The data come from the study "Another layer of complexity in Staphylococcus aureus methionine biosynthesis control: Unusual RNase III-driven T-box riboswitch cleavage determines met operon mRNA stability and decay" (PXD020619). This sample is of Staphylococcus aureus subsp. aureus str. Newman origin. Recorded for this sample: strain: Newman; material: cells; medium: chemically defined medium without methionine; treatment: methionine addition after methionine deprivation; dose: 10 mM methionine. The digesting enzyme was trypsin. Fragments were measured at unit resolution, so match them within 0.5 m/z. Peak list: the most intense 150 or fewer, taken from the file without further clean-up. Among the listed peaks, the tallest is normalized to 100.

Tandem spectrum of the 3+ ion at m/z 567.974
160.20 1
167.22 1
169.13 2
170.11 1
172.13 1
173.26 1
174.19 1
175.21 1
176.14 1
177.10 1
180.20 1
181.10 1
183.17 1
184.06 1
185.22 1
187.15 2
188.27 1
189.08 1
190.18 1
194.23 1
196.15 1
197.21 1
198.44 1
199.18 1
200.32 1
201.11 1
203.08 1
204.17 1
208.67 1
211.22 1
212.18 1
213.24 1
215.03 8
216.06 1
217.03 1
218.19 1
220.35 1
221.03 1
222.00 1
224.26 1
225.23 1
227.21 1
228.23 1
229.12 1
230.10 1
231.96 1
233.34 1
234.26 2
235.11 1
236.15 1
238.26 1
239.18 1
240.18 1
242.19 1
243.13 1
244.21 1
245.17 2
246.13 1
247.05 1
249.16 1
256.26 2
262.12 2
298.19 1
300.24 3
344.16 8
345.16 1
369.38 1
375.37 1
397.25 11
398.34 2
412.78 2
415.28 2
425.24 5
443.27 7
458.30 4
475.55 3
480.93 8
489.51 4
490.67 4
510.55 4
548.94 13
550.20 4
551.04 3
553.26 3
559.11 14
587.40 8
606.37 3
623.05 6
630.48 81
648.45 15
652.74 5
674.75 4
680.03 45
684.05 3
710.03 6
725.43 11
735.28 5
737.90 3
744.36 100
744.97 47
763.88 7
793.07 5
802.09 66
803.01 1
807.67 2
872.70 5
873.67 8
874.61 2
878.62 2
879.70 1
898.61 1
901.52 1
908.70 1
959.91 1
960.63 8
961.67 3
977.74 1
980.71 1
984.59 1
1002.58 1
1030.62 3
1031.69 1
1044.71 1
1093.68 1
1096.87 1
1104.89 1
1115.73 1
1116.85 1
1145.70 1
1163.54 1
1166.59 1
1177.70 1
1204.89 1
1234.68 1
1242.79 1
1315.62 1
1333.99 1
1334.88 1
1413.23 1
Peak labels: y(4) 458.30, y(5) 587.40, y(8) 960.63, y(8)(2+) 480.93, y(9)(2+) 548.94, y(10)(2+) 630.48, y(11)(2+) 680.03, y(12)(2+) 744.36, y(13)(2+) 802.09, b(2) 215.03, b(3) 344.16, b(4) 443.27, b(5) 606.37, b(10)(2+) 623.05, y(13)-18(2+) 793.07, b(4)-18 425.24, a(2) 187.15, y(8) iso1 961.67
Peptide call: VDEVYK(+8.01)PYIEGFVK(+8.01) (99%)
Molecular formula: C69[13C]12H120N12[15N]4O23
Backbone bonds with an ion: 8 of 13
Protein match: Leucine--tRNA ligase (leuS, A6QHU1)
Protein positions: 691-704
Measured neutral mass: 1700.900 Da